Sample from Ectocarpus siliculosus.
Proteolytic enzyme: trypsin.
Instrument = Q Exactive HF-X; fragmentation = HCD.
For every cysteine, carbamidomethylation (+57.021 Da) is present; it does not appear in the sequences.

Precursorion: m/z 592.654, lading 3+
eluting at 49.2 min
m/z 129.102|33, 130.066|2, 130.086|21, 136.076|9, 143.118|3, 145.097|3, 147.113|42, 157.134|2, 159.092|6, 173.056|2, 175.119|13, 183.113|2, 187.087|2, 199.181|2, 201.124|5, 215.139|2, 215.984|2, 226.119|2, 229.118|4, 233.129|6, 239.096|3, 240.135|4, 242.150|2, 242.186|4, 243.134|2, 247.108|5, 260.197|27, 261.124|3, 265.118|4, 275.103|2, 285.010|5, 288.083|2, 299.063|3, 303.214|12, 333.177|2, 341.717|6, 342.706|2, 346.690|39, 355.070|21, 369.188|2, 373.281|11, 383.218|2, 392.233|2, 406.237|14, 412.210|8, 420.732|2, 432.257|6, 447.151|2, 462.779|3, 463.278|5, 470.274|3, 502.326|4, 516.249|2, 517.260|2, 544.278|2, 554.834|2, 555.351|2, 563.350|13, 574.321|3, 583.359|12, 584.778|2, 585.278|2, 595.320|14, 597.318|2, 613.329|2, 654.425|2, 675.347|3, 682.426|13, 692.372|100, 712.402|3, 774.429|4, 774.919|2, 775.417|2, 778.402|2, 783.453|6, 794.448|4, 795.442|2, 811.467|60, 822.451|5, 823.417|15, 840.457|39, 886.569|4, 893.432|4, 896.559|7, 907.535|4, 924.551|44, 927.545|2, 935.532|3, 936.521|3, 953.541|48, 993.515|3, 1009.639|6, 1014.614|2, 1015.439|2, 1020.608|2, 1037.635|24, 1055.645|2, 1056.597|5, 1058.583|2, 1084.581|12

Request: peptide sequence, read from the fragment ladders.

From precursor m/z 592.654 and charge 3+, the neutral mass comes to 1774.940 Da.

y series, read from the C-terminus, starting from water plus a proton (19.018):
y1 175.119: +156.101 = R
y2 303.214: +128.095 = K
y3 432.257: +129.043 = E
y4 595.320: +163.063 = Y
y5 692.372: +97.052 = P
y6 823.417: +131.045 = M
y8 993.515: +170.098 = a gap, perhaps A + V, or G + L/I
Going from the last y ion to the whole peptide (MH+): 782.43 = an unread stretch

b series | from N-terminus | start H+ (1.007):
b2 229.118: +228.111 = a gap, perhaps D + L/I, or E + V, or M + P
b(n) 613.329: +384.211 = an unread stretch
b(n) 712.402: +99.073 = V
b(n) 840.457: +128.055 = a gap, perhaps Q, or A + G
b(n) 953.541: +113.084 = L/I
b(n) 1084.581: +131.040 = M

Across the two ladders, b 712.402 to the complement of y 993.515: 71.04 = A
Across the two ladders, b 840.457 to the complement of y 993.515: 57.02 = G

The steps fix {228.111}{384.211}VAGLMPYEKR, where a mass stands for residues that they leave open. Mass does not tell L from I, so L stands for either.

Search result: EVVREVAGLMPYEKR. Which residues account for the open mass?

- EV: calculated 228.111, observed 228.111
- VRE: calculated 384.212, observed 384.211
Peptide mass: 1774.940 Da (calculated).

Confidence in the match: confident, 99%
Ions assigned: 175.12 (y(1)), 303.21 (y(2)), 432.26 (y(3)), 595.32 (y(4)), 692.37 (y(5)), 346.69 (y(5)^2), 823.42 (y(6)), 412.21 (y(6)^2), 993.52 (y(8)), 774.43 (y(13)^2), 229.12 (b(2)), 613.33 (b(5)), 712.40 (b(6)), 840.46 (b(8)), 420.73 (b(8)^2), 953.54 (b(9)), 1084.58 (b(10)), 675.35 (y(5)-17), 383.22 (b(7)-18^2), 822.45 (b(8)-18), 935.53 (b(9)-18), 936.52 (b(9)-17), 201.12 (a(2)), 233.13 (internal-PY-28), 242.15 (internal-AGL), 261.12 (internal-PY), 136.08 (imm. Y)